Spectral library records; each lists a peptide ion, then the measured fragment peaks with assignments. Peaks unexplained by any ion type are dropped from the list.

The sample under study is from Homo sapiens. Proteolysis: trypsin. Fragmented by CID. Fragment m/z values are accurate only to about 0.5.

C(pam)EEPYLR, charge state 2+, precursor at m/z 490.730
158.10	5	y1-NH3
175.20	11	y1
276.06	16	a2
288.22	6	y2
304.17	39	b2
433.18	56	b3
434.19	10	b3 iso1
481.93	33	prec-H2O++
548.38	89	y4
549.41	26	y4 iso1
659.43	6	y5-H2O
677.43	100	y5
678.44	36	y5 iso1
Reliability: probable